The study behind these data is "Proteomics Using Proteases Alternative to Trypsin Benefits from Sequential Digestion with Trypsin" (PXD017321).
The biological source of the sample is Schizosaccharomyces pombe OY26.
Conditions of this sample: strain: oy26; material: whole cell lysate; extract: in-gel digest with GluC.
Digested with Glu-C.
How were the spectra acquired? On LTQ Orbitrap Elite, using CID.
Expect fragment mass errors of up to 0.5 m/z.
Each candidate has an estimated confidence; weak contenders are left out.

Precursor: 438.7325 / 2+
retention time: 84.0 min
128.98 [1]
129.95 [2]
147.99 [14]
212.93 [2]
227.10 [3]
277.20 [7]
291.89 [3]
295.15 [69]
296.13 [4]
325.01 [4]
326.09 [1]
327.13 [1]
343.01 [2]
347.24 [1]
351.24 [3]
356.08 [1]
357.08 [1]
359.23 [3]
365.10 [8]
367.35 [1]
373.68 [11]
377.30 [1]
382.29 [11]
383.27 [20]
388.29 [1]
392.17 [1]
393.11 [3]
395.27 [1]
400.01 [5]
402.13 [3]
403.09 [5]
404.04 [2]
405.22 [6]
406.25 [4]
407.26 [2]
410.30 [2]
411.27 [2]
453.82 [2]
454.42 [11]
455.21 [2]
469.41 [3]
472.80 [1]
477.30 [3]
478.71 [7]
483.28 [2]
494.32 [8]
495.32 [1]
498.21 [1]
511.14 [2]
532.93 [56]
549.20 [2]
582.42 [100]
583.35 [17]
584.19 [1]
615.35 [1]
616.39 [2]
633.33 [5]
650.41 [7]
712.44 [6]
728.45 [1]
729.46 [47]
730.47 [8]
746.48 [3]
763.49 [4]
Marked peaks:
m/z 147.99: y1
m/z 295.15: y2
m/z 494.32: y4
m/z 650.41: y5
m/z 763.49: y6
m/z 382.29: y6^2
m/z 227.10: b2
m/z 383.27: b3
m/z 454.42: b4
m/z 582.42: b5
m/z 729.46: b6
m/z 277.20: y2-H2O
m/z 405.22: y3-H2O
m/z 477.30: y4-NH3
m/z 633.33: y5-NH3
m/z 746.48: y6-NH3
m/z 712.44: b6-NH3
m/z 495.32: y4 13C
m/z 583.35: b5 13C
m/z 730.47: b6 13C
Candidate peptides:
1. [Acetyl]-ALRAQFE, confident
Calculated mass: 875.4501 Da | Precursor mass error: +0.4 ppm | Bond coverage: 6 of 6 | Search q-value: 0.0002 | Taxon: Schizosaccharomyces pombe | Precursor neutral mass: 875.450 Da